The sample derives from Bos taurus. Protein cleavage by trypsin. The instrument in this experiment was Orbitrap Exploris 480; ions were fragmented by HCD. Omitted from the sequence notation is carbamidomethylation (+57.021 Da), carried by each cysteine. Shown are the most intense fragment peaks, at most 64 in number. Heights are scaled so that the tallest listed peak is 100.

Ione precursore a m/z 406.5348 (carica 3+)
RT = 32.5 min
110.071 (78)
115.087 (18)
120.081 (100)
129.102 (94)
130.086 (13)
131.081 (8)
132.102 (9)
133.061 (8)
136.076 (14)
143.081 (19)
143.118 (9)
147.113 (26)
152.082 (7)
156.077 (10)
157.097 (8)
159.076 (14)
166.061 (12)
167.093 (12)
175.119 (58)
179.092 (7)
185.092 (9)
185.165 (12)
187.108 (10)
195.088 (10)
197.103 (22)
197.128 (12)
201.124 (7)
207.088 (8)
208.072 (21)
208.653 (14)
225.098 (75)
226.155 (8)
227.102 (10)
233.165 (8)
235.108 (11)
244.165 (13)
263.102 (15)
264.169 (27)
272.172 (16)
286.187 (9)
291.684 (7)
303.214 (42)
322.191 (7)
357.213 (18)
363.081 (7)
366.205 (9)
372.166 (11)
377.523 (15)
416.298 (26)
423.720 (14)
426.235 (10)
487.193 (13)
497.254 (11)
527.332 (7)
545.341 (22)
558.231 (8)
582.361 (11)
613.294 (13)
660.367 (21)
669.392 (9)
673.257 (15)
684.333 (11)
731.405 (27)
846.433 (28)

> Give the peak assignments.
y1 +R 175.119, y2 +K 303.214, y3 +I 416.298, y3++ 208.653, y4 +E 545.341, y5 +D 660.367, y6 +A 731.405, y6++ 366.205, y7 +D 846.433, y7++ 423.720, y8++ +F 497.254, y9+++ +H 377.523, b2 +SH 225.098, b3 +F 372.166, b4 +D 487.193, b5 +A 558.231, b6 +D 673.257, y2-NH3 286.187, y4-H2O 527.332, y4-H2O++ 264.169, b2-H2O 207.088, a2 197.103, FD-CO internal 235.108, FD internal 263.102, H immonium 110.071, F immonium 120.081

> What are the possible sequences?
SHFDADEIKR
Estimated probability: 99%